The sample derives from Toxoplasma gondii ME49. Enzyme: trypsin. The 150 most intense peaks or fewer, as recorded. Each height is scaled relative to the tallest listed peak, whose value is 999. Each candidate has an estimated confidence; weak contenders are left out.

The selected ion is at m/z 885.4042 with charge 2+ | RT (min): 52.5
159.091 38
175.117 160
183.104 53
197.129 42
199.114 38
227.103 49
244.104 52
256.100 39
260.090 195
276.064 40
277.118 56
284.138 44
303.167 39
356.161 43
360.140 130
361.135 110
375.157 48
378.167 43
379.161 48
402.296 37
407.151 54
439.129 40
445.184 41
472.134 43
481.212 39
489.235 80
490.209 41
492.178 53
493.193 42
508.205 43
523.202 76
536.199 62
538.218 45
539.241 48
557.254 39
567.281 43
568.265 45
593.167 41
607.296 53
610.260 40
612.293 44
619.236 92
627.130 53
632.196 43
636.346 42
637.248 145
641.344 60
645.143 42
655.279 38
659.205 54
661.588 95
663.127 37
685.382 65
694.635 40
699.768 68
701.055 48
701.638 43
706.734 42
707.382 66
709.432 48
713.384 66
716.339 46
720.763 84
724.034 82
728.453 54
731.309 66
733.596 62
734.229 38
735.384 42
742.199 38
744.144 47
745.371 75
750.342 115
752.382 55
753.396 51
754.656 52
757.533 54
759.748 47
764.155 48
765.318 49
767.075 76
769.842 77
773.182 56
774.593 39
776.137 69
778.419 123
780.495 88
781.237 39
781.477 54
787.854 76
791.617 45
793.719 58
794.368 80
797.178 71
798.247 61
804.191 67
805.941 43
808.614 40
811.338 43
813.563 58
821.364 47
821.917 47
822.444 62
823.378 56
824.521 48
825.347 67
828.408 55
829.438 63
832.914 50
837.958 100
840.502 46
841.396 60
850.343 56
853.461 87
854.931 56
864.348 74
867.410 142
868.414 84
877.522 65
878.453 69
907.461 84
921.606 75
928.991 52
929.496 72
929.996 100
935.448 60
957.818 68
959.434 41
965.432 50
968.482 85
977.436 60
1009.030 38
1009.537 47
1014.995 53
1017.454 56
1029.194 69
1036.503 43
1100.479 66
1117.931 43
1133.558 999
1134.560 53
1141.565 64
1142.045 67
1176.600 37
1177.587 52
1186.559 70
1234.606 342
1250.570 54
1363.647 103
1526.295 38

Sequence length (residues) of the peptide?
It has 16 residues.

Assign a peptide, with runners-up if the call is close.
SGDFETPEEAAFSVQR
Match probability: 0.99

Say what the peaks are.
| m/z | ion |
|---|---|
| 175.117 | y(1) |
| 260.090 | b(3) |
| 378.167 | internal FET |
| 379.161 | a(4) |
| 407.151 | b(4) |
| 493.193 | internal DFET |
| 508.205 | a(5) |
| 536.199 | b(5) |
| 567.281 | y(10)^2+ |
| 619.236 | b(6)-H2O |
| 636.346 | y(5) |
| 637.248 | b(6) |
| 707.382 | y(6) |
| 778.419 | y(7) |
| 907.461 | y(8) |
| 1036.503 | y(9) |
| 1133.558 | y(10) |
| 1134.560 | y(10) 13C |
| 1234.606 | y(11) |
| 1363.647 | y(12) |